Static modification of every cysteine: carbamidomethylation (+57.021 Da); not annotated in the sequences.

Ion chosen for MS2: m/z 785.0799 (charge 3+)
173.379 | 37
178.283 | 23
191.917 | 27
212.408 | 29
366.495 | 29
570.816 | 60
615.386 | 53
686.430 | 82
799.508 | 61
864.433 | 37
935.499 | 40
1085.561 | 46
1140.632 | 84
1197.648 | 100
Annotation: {"y5": 615.386, "y6 +A": 686.430, "y7 +L": 799.508, "y10 +PDE": 1140.632, "y10++": 570.816, "y11 +G": 1197.648, "y17++": 864.433, "b12": 1085.561}
Top hit: GATILAVATDGDAGPDELADIVLR [strong]
PTMs: none; Calculated mass: 2352.2173 Da; Mass error: +0.3 ppm; Backbone bonds with an ion: 7 of 23; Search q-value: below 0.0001; Taxon: Ferrimicrobium acidiphilum; Precursor neutral mass: 2352.218 Da

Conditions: The sample is from Ferrimicrobium acidiphilum DSM 19497. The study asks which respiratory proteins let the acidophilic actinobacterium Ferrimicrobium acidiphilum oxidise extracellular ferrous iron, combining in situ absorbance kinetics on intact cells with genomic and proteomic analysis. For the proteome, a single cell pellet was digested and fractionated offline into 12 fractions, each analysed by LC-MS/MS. The sample: strain: DSM 19497; material: cells. Digestion: trypsin. Peptides were fragmented with HCD and the spectra were recorded on Orbitrap Fusion.